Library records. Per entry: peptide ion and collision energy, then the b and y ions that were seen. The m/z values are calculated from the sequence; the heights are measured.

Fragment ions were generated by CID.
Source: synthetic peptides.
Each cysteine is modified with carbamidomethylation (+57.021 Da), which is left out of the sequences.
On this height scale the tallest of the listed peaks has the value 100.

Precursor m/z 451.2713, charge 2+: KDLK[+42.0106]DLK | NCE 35
```text
147.113 (rel. int. 7) y1+,
244.129 (rel. int. 2) b2+,
260.197 (rel. int. 71) y2+,
357.213 (rel. int. 2) b3+,
375.224 (rel. int. 2) y3+,
527.319 (rel. int. 3) b4+,
545.329 (rel. int. 3) y4+,
642.346 (rel. int. 100) b5+,
658.413 (rel. int. 7) y5+,
755.430 (rel. int. 11) b6+,
773.440 (rel. int. 27) y6+
```

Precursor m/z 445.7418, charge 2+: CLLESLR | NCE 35
```text
175.119 (rel. int. 2) y1+,
274.122 (rel. int. 34) b2+,
288.203 (rel. int. 3) y2+,
309.184 (rel. int. 3) y5++,
375.235 (rel. int. 18) y3+,
387.206 (rel. int. 22) b3+,
504.278 (rel. int. 42) y4+,
516.249 (rel. int. 6) b4+,
617.362 (rel. int. 100) y5+,
730.446 (rel. int. 2) y6+
```

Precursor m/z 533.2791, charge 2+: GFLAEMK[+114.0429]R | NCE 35
```text
175.119 (rel. int. 7) y1+,
205.097 (rel. int. 19) b2+,
318.181 (rel. int. 45) b3+,
339.174 (rel. int. 2) y4++,
374.692 (rel. int. 6) y5++,
389.218 (rel. int. 19) b4+,
417.257 (rel. int. 20) y2+,
431.234 (rel. int. 81) y6++,
504.768 (rel. int. 20) y7++,
518.261 (rel. int. 14) b5+,
548.297 (rel. int. 45) y3+,
649.301 (rel. int. 8) b6+,
677.340 (rel. int. 74) y4+,
748.377 (rel. int. 100) y5+,
861.461 (rel. int. 17) y6+,
891.439 (rel. int. 12) b7+
```

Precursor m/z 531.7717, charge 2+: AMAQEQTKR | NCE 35
```text
175.119 (rel. int. 25) y1+,
203.085 (rel. int. 10) b2+,
274.122 (rel. int. 5) b3+,
303.214 (rel. int. 6) y2+,
331.185 (rel. int. 3) y5++,
395.214 (rel. int. 5) y6++,
402.181 (rel. int. 5) b4+,
404.262 (rel. int. 14) y3+,
430.733 (rel. int. 100) y7++,
496.253 (rel. int. 44) y8++,
531.223 (rel. int. 2) b5+,
661.363 (rel. int. 30) y5+,
789.421 (rel. int. 27) y6+,
860.458 (rel. int. 43) y7+,
888.424 (rel. int. 5) b8+
```